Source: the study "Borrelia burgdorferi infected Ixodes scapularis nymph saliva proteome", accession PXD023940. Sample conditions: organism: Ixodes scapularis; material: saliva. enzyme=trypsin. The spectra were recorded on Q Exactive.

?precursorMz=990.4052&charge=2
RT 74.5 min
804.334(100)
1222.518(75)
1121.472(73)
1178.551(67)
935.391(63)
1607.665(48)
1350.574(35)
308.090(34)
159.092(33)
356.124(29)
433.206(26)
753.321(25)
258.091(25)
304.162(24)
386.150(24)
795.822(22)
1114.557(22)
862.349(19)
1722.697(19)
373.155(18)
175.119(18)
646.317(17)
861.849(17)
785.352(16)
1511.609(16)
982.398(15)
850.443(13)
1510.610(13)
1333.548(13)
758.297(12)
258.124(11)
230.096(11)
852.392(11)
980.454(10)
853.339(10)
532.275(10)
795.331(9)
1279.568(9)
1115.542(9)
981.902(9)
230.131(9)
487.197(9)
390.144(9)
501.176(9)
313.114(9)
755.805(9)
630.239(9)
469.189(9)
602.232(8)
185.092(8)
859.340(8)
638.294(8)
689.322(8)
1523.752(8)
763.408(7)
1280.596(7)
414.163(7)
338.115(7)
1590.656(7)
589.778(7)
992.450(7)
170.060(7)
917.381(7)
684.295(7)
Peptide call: WADPC(cam)QTWEC(cam)NVEER - 99%
Elemental formula: C83H118N24O29S2 | Precursor mass error: +1.0 ppm | Explained intensity: 70% | Backbone bonds with an ion: 12 of 14 | Order not fixed by the main ion series: W1-A2, E9-C10
Peak assignments:
175.119	y1
304.162	y2
433.206	y3
532.275	y4
646.317	y5
935.391	y7
1121.472	y8
1222.518	y9
1350.574	y10
1510.610	y11
755.805	y11^2+
1607.665	y12
804.334	y12^2+
1722.697	y13
861.849	y13^2+
258.124	b2
373.155	b3
630.239	b5
758.297	b6
859.340	b7
917.381	y7-H2O
1333.548	y10-NH3
795.331	y12-H2O^2+
795.822	y12-NH3^2+
853.339	y13-NH3^2+
230.131	a2
981.902	precursor-NH3^2+
230.096	int PC(cam)-CO
258.091	int PC(cam)
386.150	int PC(cam)Q
390.144	int C(cam)QT
487.197	int PC(cam)QT
501.176	int DPC(cam)Q
159.092	imm W
862.349	y13^2+ isotope
982.398	precursor-NH3^2+ isotope
1511.609	y11 isotope